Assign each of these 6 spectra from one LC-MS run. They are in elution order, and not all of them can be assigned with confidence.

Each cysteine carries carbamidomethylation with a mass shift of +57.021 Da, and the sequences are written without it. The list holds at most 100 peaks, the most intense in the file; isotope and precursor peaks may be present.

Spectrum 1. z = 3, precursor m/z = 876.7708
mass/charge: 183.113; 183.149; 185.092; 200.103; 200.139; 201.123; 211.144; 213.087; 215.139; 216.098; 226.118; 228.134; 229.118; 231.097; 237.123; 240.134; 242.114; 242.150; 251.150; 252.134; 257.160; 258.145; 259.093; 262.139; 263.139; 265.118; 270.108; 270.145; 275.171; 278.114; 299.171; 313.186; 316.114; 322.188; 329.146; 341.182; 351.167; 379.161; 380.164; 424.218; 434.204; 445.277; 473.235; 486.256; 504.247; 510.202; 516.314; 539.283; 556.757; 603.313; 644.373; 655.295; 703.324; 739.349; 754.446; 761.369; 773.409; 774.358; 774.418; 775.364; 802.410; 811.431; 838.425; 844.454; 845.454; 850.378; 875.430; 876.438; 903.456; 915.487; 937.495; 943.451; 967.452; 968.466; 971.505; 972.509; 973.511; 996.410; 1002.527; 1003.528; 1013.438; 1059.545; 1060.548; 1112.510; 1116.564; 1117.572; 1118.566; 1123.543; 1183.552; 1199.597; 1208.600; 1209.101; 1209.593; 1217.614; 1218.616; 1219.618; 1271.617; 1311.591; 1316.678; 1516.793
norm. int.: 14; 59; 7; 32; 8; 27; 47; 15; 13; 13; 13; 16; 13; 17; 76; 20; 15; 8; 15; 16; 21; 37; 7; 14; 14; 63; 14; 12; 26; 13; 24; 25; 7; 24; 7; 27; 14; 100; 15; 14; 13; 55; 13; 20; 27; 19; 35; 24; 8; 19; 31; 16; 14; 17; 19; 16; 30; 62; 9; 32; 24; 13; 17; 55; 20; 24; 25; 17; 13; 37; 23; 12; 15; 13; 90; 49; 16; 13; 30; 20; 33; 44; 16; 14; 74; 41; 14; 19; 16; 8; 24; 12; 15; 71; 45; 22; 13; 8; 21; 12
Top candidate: TYNMPSGVYVAQVTGGSAAEQAGIQK via the M+1 peak
Assignment confidence: confident
Close rivals: none
Modified residues: none
Species: Roseburia intestinalis
Residues the ladder does not order: T1-Y2, P5-V8, G23-I24, Q25-K26
Fragment annotation: int. VT-H2O (183.113); int. PS (185.092); int. AQ (200.103); int. QV-CO (200.139); int. VT (201.123); int. TGG (216.098); int. QV (228.134); a2 (237.123); int. PSG (242.114); int. IQ (242.150); y2-H2O (257.160); y2-NH3 (258.145); int. VY (263.139); b2 (265.118); y2 (275.171); int. YN (278.114); int. VAQ (299.171); int. AEQ (329.146); int. PSGV (341.182); a3 (351.167); b3 (379.161); b3 M+1 (380.164); y4 (445.277); int. PSGVY (504.247); b4 (510.202); y5 (516.314); int. PSGVYV (603.313); y6 (644.373); y7 (773.409); y7 M+1 (774.418); y8 (844.454); y8 M+1 (845.454); b8 (850.378); y9 (915.487); b9-NH3 (996.410); y10 (1002.527); y10 M+1 (1003.528); b9 (1013.438); y11 (1059.545); y11 M+1 (1060.548); b10 (1112.510); y12 (1116.564); y12 M+1 (1117.572); y12 M+2 (1118.566); b11 (1183.552); y13-H2O (1199.597); y13 (1217.614); y13 M+1 (1218.616); y13 M+2 (1219.618); b12 (1311.591); y14 (1316.678)

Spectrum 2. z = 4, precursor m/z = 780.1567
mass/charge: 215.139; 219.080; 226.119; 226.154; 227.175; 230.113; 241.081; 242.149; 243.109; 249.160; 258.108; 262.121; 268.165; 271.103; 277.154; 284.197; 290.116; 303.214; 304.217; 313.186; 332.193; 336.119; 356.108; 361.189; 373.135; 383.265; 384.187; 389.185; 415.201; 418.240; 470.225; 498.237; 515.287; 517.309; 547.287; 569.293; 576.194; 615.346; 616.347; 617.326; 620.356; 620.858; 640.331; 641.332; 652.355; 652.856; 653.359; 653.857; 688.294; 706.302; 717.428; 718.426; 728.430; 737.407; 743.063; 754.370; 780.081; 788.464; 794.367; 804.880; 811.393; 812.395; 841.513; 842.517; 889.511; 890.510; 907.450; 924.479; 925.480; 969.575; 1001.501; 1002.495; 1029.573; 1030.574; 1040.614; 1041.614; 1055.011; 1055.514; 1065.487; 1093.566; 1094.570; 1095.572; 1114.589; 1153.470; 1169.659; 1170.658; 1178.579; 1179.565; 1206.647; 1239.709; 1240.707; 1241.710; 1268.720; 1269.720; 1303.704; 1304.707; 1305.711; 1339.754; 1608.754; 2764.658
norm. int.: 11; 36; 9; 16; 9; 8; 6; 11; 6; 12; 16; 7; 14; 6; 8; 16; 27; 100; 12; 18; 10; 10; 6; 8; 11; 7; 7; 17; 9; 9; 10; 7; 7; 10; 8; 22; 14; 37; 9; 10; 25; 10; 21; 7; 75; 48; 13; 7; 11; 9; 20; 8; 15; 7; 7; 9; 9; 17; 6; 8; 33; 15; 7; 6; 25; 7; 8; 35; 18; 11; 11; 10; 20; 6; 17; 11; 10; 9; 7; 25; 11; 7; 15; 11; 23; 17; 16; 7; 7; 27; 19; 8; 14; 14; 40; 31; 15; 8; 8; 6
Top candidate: ALQEDYGIPKEDVANGLPLGM(ox)TASIVDKR via the M+1 peak
Assignment confidence: confident
Close rivals: none
Modified residues: oxidation on M21
Species: Roseburia intestinalis
Residues the ladder does not order: A1-Q3, E4-I8, P9-N15, G16-L17, G20-M21, S24-I25, K28-R29
Fragment annotation: int. ANG (243.109); int. GIP (268.165); y2 (303.214); y2 M+1 (304.217); b3 (313.186); int. DYG (336.119); int. QED (373.135); int. PLGM(ox) (415.201); y3 (418.240); int. PKED (470.225); y10-CH4SO²⁺ (515.287); y4 (517.309); y10²⁺ (547.287); int. PKEDV (569.293); y12-CH4SO²⁺ (620.356); y12-CH4SO²⁺ M+1 (620.858); int. PKEDVA (640.331); int. PKEDVA M+1 (641.332); y12²⁺ (652.355); y12²⁺ M+1 (652.856); y12²⁺ M+2 (653.359); y12²⁺ M+3 (653.857); y6 (717.428); y6 M+1 (718.426); y14²⁺ (737.407); y21³⁺ (743.063); y7 (788.464); y8 (889.511); y8 M+1 (890.510); b17²⁺ (907.450); y10-CH4SO (1029.573); y10-CH4SO M+1 (1030.574); y10 (1093.566); y10 M+1 (1094.570); y10 M+2 (1095.572); y11 (1206.647); y12-CH4SO (1239.709); y12-CH4SO M+1 (1240.707); y12-CH4SO M+2 (1241.710); y12 (1303.704); y12 M+1 (1304.707); y12 M+2 (1305.711)

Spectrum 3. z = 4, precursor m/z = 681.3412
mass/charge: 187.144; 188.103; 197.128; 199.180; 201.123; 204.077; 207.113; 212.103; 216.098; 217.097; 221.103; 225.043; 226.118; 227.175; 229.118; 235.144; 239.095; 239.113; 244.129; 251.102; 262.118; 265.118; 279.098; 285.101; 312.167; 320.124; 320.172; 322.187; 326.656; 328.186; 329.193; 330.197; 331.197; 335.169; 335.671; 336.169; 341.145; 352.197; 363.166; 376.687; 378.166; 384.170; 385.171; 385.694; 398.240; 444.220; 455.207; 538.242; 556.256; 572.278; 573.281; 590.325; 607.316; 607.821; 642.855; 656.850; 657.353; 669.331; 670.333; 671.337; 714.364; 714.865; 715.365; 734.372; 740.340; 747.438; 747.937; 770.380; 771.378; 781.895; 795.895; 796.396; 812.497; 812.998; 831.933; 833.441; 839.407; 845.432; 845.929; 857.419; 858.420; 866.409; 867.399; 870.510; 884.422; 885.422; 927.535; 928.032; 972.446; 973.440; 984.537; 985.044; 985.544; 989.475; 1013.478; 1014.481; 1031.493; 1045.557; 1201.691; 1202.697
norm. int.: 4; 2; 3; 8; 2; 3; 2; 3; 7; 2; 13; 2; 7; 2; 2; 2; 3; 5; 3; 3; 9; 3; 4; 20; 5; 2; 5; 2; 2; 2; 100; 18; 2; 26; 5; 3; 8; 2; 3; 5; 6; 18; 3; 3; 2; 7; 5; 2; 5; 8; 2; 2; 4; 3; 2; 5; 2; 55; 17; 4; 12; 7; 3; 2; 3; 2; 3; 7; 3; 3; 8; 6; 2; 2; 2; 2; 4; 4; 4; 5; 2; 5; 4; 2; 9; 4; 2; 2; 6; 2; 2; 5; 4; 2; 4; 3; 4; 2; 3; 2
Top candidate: M(ox)HVATTTVDKLVDYVFNTPQDPGR via the M+2 peak
Assignment confidence: confident
Close rivals: none
Modified residues: oxidation on M1
Residues the ladder does not order: M1-H2, T6-V8, K10-L11, P22-R24
Fragment annotation: int. NT-CO (188.103); int. TV (201.123); int. NT (216.098); b2-CH4SO (221.103); int. PQ (226.118); int. DK (244.129); int. DY-CO (251.102); int. FN (262.118); int. DY (279.098); b2 (285.101); y3-NH3 (312.167); b3-CH4SO (320.172); y6-NH3²⁺ (326.656); int. LVD (328.186); y3 (329.193); y3 M+1 (330.197); y3 M+2 (331.197); y6²⁺ (335.169); y6²⁺ M+1 (335.671); int. PQD (341.145); int. FNT (363.166); y7-H2O²⁺ (376.687); int. VDY (378.166); b3 (384.170); b3 M+1 (385.171); y7²⁺ (385.694); y4 (444.220); b4 (455.207); b5-H2O (538.242); b5 (556.256); y5 (572.278); y5 M+1 (573.281); b11²⁺ (607.316); b11²⁺ M+1 (607.821); b12²⁺ (656.850); b12²⁺ M+1 (657.353); y6 (669.331); y6 M+1 (670.333); y6 M+2 (671.337); b13²⁺ (714.364); b13²⁺ M+1 (714.865); b13²⁺ M+2 (715.365); b7-H2O (740.340); y7 (770.380); y7 M+1 (771.378); b14²⁺ (795.895); b14²⁺ M+1 (796.396); b8-H2O (839.407); b15²⁺ (845.432); b15²⁺ M+1 (845.929); b8 (857.419); b8 M+1 (858.420); y8-H2O (866.409); y8-NH3 (867.399); y8 (884.422); y8 M+1 (885.422); b9 (972.446); b9 M+1 (973.440); y9-H2O (1013.478); y9-H2O M+1 (1014.481); y9 (1031.493)

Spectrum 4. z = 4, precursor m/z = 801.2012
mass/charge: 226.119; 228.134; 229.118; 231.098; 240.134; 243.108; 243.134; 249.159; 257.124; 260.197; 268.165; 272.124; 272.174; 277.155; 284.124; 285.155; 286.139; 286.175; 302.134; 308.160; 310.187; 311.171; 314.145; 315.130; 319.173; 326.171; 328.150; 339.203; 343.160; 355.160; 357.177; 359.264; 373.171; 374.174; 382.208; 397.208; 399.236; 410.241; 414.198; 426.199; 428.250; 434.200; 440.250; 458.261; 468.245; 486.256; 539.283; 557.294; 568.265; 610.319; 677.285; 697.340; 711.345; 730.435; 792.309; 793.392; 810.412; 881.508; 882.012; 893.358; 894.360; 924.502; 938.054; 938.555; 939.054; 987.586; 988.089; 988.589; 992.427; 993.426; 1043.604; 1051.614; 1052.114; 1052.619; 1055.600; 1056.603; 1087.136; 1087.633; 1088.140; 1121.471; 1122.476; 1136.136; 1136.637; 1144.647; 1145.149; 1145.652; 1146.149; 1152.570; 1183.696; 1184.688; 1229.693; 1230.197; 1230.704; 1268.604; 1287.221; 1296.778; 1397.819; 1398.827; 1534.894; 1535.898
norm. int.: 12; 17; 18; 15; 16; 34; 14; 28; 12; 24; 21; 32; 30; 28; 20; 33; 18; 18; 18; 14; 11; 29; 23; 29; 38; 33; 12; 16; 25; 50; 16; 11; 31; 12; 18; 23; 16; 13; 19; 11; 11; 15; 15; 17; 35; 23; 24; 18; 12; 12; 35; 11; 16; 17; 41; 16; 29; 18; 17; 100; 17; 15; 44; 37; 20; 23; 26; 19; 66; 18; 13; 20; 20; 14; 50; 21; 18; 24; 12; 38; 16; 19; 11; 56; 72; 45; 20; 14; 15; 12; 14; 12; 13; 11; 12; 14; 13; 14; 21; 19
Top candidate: AAETLAANGIDAQVINIHTIKPLDEELVLK via the M+2 peak
Assignment confidence: leaning
Close rivals: AAETLAAN(deam)GIDAQVINIHTIKPLDEELVLK via the M+1 peak [doubtful]; AAETLAADGIDAQVINIHTIKPLDEELVLK via the M+1 peak [doubtful]
Fragment annotation (best match): int. ANG (243.108); int. AAN (257.124); y2 (260.197); int. TLA-H2O (268.165); b3 (272.124); int. AET-H2O (284.124); int. NGI (285.155); int. GID (286.139); int. TLA (286.175); int. AET (302.134); int. AANG (314.145); int. DAQ (315.130); int. PLD (326.171); b4-H2O (355.160); int. GIDA (357.177); y3 (359.264); b4 (373.171); b4 M+1 (374.174); int. DAQV (414.198); a5 (458.261); b5-H2O (468.245); b5 (486.256); b6-H2O (539.283); b6 (557.294); b7-H2O (610.319); int. PLDEEL (697.340); y6 (730.435); y15²⁺ (881.508); y15²⁺ M+1 (882.012); y16²⁺ (938.054); y16²⁺ M+1 (938.555); y16²⁺ M+2 (939.054); y17²⁺ (987.586); y17²⁺ M+1 (988.089); y17²⁺ M+2 (988.589); y18²⁺ (1051.614); y18²⁺ M+1 (1052.114); y18²⁺ M+2 (1052.619); y9 (1055.600); y9 M+1 (1056.603); y19²⁺ (1087.136); y19²⁺ M+1 (1087.633); y19²⁺ M+2 (1088.140); y20-NH3²⁺ (1136.136); y20-NH3²⁺ M+1 (1136.637); y20²⁺ (1144.647); y20²⁺ M+1 (1145.149); y20²⁺ M+2 (1145.652); y20²⁺ M+3 (1146.149); y10 (1183.696); y22²⁺ (1229.693); y22²⁺ M+1 (1230.197); y22²⁺ M+2 (1230.704); y11 (1296.778); y12 (1397.819); y12 M+1 (1398.827); y13 (1534.894); y13 M+1 (1535.898)

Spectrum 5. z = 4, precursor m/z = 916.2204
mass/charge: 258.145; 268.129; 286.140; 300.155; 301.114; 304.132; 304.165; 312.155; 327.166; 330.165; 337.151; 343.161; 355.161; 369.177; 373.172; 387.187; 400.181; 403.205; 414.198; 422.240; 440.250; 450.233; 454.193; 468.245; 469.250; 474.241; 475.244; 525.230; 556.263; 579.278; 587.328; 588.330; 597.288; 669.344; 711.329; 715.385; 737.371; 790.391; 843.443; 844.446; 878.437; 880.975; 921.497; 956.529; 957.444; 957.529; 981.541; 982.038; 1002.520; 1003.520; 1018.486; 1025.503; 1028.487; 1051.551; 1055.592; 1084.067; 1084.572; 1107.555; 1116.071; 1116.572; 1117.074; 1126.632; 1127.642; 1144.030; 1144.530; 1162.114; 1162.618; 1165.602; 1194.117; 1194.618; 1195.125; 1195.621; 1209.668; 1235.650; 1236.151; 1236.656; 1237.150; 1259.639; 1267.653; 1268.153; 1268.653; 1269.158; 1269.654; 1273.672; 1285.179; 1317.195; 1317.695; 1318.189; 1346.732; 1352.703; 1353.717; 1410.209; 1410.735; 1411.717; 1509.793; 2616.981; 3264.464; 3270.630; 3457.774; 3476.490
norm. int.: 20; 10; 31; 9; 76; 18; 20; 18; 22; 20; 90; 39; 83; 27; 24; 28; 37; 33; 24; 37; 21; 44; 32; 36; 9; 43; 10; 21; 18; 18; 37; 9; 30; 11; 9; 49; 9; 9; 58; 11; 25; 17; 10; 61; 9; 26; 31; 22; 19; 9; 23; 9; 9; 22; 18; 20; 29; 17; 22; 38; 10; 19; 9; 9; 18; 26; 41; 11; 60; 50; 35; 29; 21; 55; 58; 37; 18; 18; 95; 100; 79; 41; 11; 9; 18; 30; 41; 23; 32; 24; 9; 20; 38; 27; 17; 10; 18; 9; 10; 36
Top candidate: EVGSLELNDAVFGVEVNEHLVHM(ox)AVLQQLANNR via the M+1 peak
Assignment confidence: confident
Close rivals: none
Modified residues: oxidation on M23
Species: Roseburia intestinalis
Residues the ladder does not order: E1-G3, L5-N8, V16-L20, N31-R33
Fragment annotation: a3 (258.145); b3-H2O (268.129); b3 (286.140); int. NDA (301.114); int. VFG (304.165); int. SLE-H2O (312.155); int. SLE (330.165); int. LND (343.161); b4-H2O (355.161); b4 (373.172); int. GSLE (387.187); int. NDAV (400.181); y3 (403.205); int. LNDA (414.198); b5-H2O (468.245); b5-H2O M+1 (469.250); y4 (474.241); y4 M+1 (475.244); y5 (587.328); y5 M+1 (588.330); b6-H2O (597.288); y6 (715.385); y7 (843.443); y7 M+1 (844.446); y8 (956.529); b9 (957.444); y8 M+1 (957.529); b28³⁺ (1025.503); b10 (1028.487); y18²⁺ (1051.551); y9 (1055.592); y19-CH4SO²⁺ (1084.067); y19-CH4SO²⁺ M+1 (1084.572); y19-NH3²⁺ (1107.555); y19²⁺ (1116.071); y19²⁺ M+1 (1116.572); y19²⁺ M+2 (1117.074); y10 (1126.632); y10 M+1 (1127.642); y21-CH4SO²⁺ (1162.114); y21-CH4SO²⁺ M+1 (1162.618); y20²⁺ (1165.602); y21²⁺ (1194.117); y21²⁺ M+1 (1194.618); y21²⁺ M+2 (1195.125); y21²⁺ M+3 (1195.621); y11-CH4SO (1209.668); y22-CH4SO²⁺ (1235.650); y22-CH4SO²⁺ M+1 (1236.151); y22-CH4SO²⁺ M+2 (1236.656); y22-CH4SO²⁺ M+3 (1237.150); y22²⁺ (1267.653); y22²⁺ M+1 (1268.153); y22²⁺ M+2 (1268.653); y22²⁺ M+3 (1269.158); y11 (1273.672); y23-CH4SO²⁺ (1285.179); y23²⁺ (1317.195); y23²⁺ M+1 (1317.695); y23²⁺ M+2 (1318.189); y12-CH4SO (1346.732); y24²⁺ (1352.703); y25²⁺ (1410.209); y12 (1410.735); y13 (1509.793)

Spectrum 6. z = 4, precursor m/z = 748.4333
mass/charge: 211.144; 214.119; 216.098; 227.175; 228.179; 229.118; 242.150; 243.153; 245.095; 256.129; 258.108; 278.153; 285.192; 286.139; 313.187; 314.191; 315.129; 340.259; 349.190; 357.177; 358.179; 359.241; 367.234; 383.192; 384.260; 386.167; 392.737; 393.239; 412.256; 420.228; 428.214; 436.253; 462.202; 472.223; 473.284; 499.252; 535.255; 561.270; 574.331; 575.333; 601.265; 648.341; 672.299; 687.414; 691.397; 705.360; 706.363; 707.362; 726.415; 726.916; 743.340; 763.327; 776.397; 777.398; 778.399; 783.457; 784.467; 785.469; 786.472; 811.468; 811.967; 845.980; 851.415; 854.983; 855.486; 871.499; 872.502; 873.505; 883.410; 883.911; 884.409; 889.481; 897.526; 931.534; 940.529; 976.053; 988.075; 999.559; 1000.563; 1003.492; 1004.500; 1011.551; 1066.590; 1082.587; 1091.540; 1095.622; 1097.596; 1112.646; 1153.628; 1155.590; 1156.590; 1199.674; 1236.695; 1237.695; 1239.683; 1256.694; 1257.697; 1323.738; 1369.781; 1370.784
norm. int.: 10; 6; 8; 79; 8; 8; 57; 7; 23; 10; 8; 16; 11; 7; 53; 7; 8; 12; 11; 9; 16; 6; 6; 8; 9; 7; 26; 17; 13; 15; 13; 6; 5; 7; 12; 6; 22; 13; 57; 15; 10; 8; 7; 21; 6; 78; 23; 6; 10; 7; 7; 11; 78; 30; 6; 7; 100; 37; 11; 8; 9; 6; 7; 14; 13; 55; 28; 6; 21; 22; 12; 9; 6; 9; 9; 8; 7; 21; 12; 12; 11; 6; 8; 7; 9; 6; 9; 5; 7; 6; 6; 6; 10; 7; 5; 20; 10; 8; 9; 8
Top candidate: no peptide assigned

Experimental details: Species sampled: Roseburia intestinalis L1-82. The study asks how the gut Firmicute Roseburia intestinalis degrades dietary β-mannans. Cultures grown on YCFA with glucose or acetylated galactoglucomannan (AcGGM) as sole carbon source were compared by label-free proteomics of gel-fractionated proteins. The sample: strain: L1-82; genome: PRJNA30005; medium: YCFA with 0.5% acetylated galactoglucomannan; time: mid-exponential phase. enzyme=trypsin. Acquisition: HCD on Q Exactive.